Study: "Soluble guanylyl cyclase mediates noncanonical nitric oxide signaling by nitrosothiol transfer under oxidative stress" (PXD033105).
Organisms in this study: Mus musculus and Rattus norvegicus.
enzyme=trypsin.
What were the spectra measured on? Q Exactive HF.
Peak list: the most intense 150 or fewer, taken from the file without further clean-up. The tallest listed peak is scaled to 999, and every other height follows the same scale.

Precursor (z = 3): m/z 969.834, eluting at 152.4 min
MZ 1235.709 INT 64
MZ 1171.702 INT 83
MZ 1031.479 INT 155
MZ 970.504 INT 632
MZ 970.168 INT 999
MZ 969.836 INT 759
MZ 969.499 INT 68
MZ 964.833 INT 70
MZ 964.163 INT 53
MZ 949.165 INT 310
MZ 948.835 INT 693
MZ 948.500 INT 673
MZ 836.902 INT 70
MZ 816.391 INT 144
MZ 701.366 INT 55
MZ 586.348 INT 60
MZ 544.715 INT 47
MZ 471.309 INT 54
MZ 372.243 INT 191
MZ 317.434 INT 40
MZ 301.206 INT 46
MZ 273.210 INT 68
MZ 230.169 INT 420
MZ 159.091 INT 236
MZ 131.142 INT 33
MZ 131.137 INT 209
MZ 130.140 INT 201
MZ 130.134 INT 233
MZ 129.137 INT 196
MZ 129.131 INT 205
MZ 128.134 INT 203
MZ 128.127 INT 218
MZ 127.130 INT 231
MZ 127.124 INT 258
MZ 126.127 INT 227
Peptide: [TMT6plex]-AAVDDDASGWELNVPEK[TMT6plex]M[Oxidation]EK[TMT6plex] (0.90)
Mods: a TMT 6/10/11-plex tag on the N-terminus, a TMT 6/10/11-plex tag on K17, oxidation on M18 and a TMT 6/10/11-plex tag on K20
Monoisotopic mass: 2906.4940 Da
Intensity explained: 96%
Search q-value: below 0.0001
Measured neutral mass: 2906.480 Da
Residues the ladder does not order: A7-G9, W10-V14, P15-K20
Peak assignments: 1235.709 = y6, 301.206 = b1, 372.243 = b2, 471.309 = b3, 701.366 = b5, 816.391 = b6, 1031.479 = b9, 1171.702 = y6-64, 273.210 = a1, 948.500 = precursor-64^3+, 964.163 = precursor-17^3+, 969.836 = precursor^3+, 159.091 = imm(W), 230.169 = cleaved tag, 126.127 = reporter, 127.124 = reporter, 127.130 = reporter, 128.127 = reporter, 128.134 = reporter, 129.131 = reporter, 129.137 = reporter, 130.134 = reporter, 130.140 = reporter, 131.137 = reporter, 131.142 = reporter, 948.835 = precursor-64^3+ iso1, 949.165 = precursor-64^3+ iso2, 970.168 = precursor^3+ iso1, 970.504 = precursor^3+ iso2